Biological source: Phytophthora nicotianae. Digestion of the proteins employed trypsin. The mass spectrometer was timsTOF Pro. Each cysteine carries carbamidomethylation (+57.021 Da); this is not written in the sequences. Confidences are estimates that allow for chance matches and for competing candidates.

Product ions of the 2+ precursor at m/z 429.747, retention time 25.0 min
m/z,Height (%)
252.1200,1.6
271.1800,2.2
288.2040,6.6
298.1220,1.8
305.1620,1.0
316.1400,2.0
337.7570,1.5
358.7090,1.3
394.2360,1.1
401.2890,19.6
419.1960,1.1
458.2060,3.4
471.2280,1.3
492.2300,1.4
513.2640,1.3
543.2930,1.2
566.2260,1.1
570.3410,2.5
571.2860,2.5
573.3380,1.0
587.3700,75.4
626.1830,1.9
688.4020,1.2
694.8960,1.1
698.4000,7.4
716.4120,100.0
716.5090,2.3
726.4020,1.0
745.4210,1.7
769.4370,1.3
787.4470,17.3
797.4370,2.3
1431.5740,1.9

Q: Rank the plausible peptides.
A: AAEWILR
P(correct): 99%

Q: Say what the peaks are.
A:
y(2): 288.2040
y(3): 401.2890
y(4): 587.3700
y(5): 716.4120
y(5)++: 358.7090
y(6): 787.4470
b(4): 458.2060
b(5): 571.2860
y(2)-NH3: 271.1800
y(4)-NH3: 570.3410
y(5)-H2O: 698.4000
y(6)-H2O: 769.4370
a(5): 543.2930

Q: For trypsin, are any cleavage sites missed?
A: Missed cleavages: none.